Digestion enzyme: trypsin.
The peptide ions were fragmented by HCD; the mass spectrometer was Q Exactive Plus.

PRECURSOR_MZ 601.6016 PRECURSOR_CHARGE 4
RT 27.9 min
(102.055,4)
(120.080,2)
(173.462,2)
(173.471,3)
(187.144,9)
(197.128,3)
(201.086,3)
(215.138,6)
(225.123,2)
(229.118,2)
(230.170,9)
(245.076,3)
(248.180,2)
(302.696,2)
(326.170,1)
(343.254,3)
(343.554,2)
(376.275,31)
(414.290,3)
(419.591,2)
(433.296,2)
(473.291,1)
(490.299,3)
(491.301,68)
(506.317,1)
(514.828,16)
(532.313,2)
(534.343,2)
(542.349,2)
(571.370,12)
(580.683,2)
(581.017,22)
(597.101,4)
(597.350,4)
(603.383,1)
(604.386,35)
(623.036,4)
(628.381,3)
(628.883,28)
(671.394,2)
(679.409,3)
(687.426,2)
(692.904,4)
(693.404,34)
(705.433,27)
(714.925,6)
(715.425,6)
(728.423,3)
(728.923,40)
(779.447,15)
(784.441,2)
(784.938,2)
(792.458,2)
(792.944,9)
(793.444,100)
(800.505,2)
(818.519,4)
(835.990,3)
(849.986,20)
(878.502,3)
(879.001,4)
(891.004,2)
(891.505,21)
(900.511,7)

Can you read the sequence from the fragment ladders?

The precursor at m/z 601.6016, charge 4+, has a neutral mass of 2402.377 Da.

y series, read from the C-terminus, starting from water plus a proton (19.018):
y1 376.275: +357.257 = K(+229.16)
y2 491.301: +115.026 = D
y3 604.386: +113.085 = L/I
y4 705.433: +101.047 = T
y5 818.519: +113.086 = L/I
MH+ minus the last y ion: 1584.87 = an unassigned stretch

With a proton (1.007) as the starting point, the b ladder from the N-terminus reads:
b1 343.254: +342.247 = L/I with the terminal +229.16
b2 414.290: +71.036 = A
b3 542.349: +128.059 = Q
b4 671.394: +129.045 = E

The complement of y 818.519 lies 914.48 from b 671.394: an unassigned stretch

From these steps alone: (+229.16)-LAQE<914.48>LTLDK(+229.16). I and L are not distinguished.

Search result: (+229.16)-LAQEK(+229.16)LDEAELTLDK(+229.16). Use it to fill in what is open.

914.48: K(+229.16)LDEAE, 914.491 by calculation
Its calculated mass is 2402.388 Da, and the precursor gives 2402.377.

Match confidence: high, 99%
Peak labels: y1 at 376.275 | y2 at 491.301 | y3 at 604.386 | y3 2+ at 302.696 | y4 at 705.433 | y5 at 818.519 | b1 at 343.254 | b2 at 414.290 | b3 at 542.349 | b4 at 671.394 | b5 2+ at 514.828 | b6 2+ at 571.370 | b7 2+ at 628.883 | b8 2+ at 693.404 | b9 2+ at 728.923 | b10 2+ at 793.444 | b11 2+ at 849.986 | b12 2+ at 900.511 | y2-H2O at 473.291 | y4-H2O at 687.426 | y5-H2O at 800.505 | b5-NH3 2+ at 506.317 | b10-H2O 2+ at 784.441 | b10-NH3 2+ at 784.938 | b12-H2O 2+ at 891.505 | precursor-H2O 4+ at 597.101 | precursor-NH3 4+ at 597.350 | internal LT-CO at 187.144 | internal LT-H2O at 197.128 | internal EA at 201.086 | internal LT at 215.138 | internal LD at 229.118 | internal DE at 245.076 | E immonium at 102.055 | intact tag at 230.170